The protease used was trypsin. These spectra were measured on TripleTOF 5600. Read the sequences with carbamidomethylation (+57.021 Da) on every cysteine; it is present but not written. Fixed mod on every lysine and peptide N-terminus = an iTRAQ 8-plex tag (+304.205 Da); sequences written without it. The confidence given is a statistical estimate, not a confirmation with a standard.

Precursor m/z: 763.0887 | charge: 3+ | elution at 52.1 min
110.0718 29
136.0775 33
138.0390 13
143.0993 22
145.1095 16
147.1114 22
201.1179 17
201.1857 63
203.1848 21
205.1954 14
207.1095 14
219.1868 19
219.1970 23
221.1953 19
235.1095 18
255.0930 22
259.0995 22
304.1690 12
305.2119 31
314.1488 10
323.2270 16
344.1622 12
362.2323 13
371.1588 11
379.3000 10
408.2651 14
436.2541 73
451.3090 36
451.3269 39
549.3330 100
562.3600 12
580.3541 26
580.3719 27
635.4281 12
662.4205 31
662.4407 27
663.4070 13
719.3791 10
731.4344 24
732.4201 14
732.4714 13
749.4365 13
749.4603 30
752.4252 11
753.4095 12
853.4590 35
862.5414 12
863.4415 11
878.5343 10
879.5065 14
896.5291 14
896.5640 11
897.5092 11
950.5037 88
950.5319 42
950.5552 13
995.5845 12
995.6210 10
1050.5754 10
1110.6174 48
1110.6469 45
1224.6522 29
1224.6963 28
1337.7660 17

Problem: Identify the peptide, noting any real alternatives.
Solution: MLISFVDNLPTGDEK, 0.99

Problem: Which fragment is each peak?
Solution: 305.21 -> intact tag | 371.16 -> PTGD internal | 408.27 -> a1 | 436.25 -> b1 | 451.33 -> y1 | 549.33 -> b2 | 562.36 -> y2-H2O | 580.35 -> y2 | 662.42 -> b3 | 731.43 -> b4-H2O | 749.46 -> b4 | 853.46 -> y5 | 896.53 -> b5 | 950.50 -> y6 | 995.58 -> b6 | 1110.62 -> b7 | 1224.65 -> b8 | 1337.77 -> b9

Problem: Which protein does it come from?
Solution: Phosphotransferase (Ahy_B05g074721, A0A444YZK1), residues 78 to 92 (shared; other genes: 1).

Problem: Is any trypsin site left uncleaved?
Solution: It has none.